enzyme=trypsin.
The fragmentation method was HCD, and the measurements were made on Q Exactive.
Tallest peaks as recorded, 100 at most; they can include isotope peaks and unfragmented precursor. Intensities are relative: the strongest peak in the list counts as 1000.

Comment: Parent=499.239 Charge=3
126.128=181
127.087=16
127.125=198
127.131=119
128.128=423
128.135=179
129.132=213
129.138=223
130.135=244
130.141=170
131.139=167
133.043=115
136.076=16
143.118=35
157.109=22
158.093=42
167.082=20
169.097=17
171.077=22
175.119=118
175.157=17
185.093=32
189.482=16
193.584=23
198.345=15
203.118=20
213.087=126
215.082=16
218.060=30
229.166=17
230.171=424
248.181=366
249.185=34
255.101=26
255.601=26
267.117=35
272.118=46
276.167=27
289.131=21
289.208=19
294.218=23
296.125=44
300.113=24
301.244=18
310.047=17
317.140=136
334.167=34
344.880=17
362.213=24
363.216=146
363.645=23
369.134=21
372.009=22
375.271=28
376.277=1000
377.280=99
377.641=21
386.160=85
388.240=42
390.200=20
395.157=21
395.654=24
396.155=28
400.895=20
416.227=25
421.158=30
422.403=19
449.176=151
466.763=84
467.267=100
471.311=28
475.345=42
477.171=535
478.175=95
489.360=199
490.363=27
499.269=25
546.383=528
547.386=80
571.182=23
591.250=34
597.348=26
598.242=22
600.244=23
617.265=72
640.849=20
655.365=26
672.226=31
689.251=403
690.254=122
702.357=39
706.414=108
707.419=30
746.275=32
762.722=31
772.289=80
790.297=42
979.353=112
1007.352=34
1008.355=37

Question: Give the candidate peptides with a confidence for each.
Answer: RC(+57.02)C(+57.02)PDTC(+57.02)GIK(+229.16)
Estimated confidence: confident

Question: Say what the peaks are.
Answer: 126.128 reporter, 127.125 reporter, 127.131 reporter, 128.128 reporter, 128.135 reporter, 129.132 reporter, 129.138 reporter, 130.135 reporter, 130.141 reporter, 131.139 reporter, 133.043 C(cam) immonium, 185.093 internal PD-28, 213.087 internal PD, 218.060 internal C(+57.02)G, 230.171 whole tag, 300.113 b2-17, 317.140 b2, 376.277 y1, 377.280 y1 13C, 395.654 b6(2+), 449.176 a3, 477.171 b3, 478.175 b3 13C, 489.360 y2, 490.363 y2 13C, 546.383 y3, 547.386 y3 13C, 672.226 b5-17, 689.251 b5, 690.254 b5 13C, 706.414 y4, 707.419 y4 13C, 772.289 b6-18, 790.297 b6, 979.353 a8, 1007.352 b8, 1008.355 b8 13C

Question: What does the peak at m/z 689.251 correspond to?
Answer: The ion b5 gives the peak at m/z 689.251; it corresponds to the first 5 residues (RCCPD), charge 1+.